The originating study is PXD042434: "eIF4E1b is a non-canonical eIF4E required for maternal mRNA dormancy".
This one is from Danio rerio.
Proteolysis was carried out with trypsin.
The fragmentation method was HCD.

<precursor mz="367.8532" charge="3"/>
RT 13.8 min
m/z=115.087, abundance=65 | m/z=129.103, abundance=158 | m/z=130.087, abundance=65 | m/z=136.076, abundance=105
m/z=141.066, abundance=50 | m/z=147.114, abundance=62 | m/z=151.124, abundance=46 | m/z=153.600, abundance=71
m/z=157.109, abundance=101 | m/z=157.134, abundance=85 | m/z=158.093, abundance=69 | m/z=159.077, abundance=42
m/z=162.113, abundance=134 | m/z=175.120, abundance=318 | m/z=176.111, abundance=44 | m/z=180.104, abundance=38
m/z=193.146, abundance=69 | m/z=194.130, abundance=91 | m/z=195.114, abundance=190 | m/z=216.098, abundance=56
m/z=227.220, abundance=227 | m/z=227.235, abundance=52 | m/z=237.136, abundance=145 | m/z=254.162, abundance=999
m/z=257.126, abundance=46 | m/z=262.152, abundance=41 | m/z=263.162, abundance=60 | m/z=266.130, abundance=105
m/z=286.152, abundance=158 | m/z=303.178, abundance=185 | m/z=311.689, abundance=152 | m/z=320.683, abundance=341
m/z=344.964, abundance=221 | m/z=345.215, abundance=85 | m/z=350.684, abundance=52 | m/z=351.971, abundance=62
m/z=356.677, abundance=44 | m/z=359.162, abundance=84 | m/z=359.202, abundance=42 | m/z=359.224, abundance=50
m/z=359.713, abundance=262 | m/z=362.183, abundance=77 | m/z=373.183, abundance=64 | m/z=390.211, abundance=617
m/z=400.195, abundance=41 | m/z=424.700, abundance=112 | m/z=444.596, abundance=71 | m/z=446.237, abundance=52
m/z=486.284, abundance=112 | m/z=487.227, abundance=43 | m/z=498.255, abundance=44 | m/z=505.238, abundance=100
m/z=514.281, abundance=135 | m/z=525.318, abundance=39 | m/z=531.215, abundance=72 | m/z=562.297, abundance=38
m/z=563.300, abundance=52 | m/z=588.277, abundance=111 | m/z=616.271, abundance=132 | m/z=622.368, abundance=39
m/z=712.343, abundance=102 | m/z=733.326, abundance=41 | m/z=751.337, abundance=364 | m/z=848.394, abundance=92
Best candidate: RPPYTN[-17.0265]SQR (more likely than not, 75%); alternatively another sequence or form (less likely, 25%)
Observed mass: 1100.538 Da
Peaks accounted for:
136.076	immonium Y
157.109	y1-18
158.093	y1-17
175.120	y1
176.111	b3^2
195.114	internal PP
216.098	internal SQ
237.136	b2-17
254.162	b2
286.152	y2-17
303.178	y2
356.677	b6^2
362.183	prec-17^3
373.183	y3-17
390.211	y3
400.195	b7^2
424.700	y7^2
486.284	a4
487.227	y4
514.281	b4
588.277	y5
712.343	b6
733.326	y6-18
751.337	y6
848.394	y7